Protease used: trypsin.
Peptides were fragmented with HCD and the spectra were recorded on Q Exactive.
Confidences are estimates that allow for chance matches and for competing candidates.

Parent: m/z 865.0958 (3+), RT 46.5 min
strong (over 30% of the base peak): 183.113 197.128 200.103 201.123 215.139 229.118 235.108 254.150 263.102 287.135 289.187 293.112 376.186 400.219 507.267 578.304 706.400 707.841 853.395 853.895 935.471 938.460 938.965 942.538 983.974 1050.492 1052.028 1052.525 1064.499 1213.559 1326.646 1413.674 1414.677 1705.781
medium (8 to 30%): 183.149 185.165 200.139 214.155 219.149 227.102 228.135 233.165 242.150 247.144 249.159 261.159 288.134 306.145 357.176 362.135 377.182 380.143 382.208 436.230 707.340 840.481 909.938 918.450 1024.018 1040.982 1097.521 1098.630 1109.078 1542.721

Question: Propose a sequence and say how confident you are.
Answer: ISAQLDFIYESLYDNDKAAFNR
P(correct): 0.99

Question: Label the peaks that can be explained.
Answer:
m/z 201.123: b2+
m/z 853.895: y14++ 13C
m/z 1213.559: y10+
m/z 706.400: y6+
m/z 183.113: b2-H2O+
m/z 376.186: int(LDF)
m/z 853.395: y14++
m/z 1050.492: y9+
m/z 254.150: b3-H2O+
m/z 287.135: int(SAQ)
m/z 1705.781: y14+
m/z 935.471: y8+
m/z 1414.677: y12+ 13C
m/z 400.219: b4+
m/z 1413.674: y12+
m/z 507.267: y4+
m/z 707.841: y12++ 13C
m/z 578.304: y5+
m/z 1326.646: y11+
m/z 909.938: y15++
m/z 362.135: int(YES-H2O)
m/z 1040.982: y17++
m/z 1542.721: y13+
m/z 707.340: y12++
m/z 357.176: int(QLD)
m/z 918.450: y8-NH3+
m/z 380.143: int(YES)
m/z 436.230: y3+
m/z 1097.521: y18++
m/z 382.208: b4-H2O+